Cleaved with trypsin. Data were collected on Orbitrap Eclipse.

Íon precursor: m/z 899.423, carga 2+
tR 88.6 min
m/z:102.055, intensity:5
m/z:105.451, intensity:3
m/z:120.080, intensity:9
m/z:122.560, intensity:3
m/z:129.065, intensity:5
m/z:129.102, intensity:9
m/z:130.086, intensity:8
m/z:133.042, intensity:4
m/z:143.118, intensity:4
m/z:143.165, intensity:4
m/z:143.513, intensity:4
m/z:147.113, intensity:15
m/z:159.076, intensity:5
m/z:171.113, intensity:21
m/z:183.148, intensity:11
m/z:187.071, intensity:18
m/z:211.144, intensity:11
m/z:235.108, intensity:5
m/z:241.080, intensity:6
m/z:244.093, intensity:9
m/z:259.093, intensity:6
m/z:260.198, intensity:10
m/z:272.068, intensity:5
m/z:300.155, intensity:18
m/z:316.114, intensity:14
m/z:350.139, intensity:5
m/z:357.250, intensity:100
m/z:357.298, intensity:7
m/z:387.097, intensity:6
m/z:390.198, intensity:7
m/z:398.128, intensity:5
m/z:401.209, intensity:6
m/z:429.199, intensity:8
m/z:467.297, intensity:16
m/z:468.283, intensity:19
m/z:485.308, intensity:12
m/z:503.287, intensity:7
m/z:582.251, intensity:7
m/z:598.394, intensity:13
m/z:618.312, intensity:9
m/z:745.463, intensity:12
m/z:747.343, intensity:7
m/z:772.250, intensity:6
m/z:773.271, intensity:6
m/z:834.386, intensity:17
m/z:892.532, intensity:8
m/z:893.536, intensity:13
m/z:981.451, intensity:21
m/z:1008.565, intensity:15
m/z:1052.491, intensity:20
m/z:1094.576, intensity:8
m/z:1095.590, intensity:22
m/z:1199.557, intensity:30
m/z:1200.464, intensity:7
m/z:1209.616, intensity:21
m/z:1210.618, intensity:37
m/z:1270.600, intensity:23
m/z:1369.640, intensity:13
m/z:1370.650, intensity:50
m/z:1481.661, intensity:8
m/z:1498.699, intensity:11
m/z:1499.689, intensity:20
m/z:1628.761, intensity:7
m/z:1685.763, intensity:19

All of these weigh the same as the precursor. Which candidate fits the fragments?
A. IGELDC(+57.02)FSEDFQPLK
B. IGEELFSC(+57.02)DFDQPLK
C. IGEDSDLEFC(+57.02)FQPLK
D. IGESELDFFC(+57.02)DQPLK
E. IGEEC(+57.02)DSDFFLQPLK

Final answer: E, IGEEC(+57.02)DSDFFLQPLK.

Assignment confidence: 99%
Labelled peaks: imm E = 102.055 | imm F = 120.080 | y1-H2O = 129.102 | y1-NH3 = 130.086 | imm C(cam) = 133.042 | a2 = 143.118 | y1 = 147.113 | b2 = 171.113 | y2 = 260.198 | b3 = 300.155 | internal-GEE = 316.114 | y3 = 357.250 | b4 = 429.199 | y4-H2O = 467.297 | y4-NH3 = 468.283 | y4 = 485.308 | y5 = 598.394 | y6 = 745.463 | b7-H2O = 773.271 | y7 = 892.532 | y9 = 1094.576 | b10 = 1200.464 | y10 = 1209.616 | y11 = 1369.640 | y12-NH3 = 1481.661 | y12 = 1498.699